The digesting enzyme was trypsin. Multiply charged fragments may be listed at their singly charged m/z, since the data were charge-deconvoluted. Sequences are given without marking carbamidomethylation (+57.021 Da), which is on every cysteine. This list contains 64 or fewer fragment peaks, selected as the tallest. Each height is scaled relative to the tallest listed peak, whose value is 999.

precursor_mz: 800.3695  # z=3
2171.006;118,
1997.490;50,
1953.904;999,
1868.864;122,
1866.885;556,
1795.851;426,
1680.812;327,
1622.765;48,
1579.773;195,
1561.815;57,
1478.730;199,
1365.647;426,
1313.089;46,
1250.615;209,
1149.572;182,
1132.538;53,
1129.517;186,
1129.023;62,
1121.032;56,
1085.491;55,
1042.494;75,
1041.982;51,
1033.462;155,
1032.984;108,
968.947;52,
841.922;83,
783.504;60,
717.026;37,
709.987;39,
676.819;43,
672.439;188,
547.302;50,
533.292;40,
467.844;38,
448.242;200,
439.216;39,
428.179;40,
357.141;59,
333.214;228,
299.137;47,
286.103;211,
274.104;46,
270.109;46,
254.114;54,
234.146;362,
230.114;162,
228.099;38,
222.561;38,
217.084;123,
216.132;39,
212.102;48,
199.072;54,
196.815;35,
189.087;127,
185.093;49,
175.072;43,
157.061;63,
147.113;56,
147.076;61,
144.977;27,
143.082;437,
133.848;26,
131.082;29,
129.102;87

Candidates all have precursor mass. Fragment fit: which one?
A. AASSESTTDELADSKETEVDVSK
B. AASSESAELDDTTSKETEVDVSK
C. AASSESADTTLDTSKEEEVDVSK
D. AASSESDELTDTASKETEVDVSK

Option C: AASSESADTTLDTSKEEEVDVSK.

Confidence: 99%
Annotated peaks:
129.102	y1-H2O
143.082	b2
147.076	int(SS-CO)
147.113	y1
157.061	int(SS-H2O)
175.072	int(SS)
189.087	int(TS)
199.072	int(SE-H2O)
212.102	b3-H2O
216.132	y2-H2O
217.084	int(SE)
230.114	b3
234.146	y2
274.104	int(SAD)
299.137	b4-H2O
333.214	y3
428.179	b5-H2O
448.242	y4
547.302	y5
968.947	y18-NH3^2
1032.984	y19-H2O^2
1033.462	y19-NH3^2
1041.982	y19^2
1085.491	y20^2
1129.023	y21^2
1132.538	y10-NH3
1149.572	y10
1250.615	y11
1365.647	y12
1478.730	y13
1579.773	y14
1680.812	y15
1795.851	y16
1866.885	y17
1953.904	y18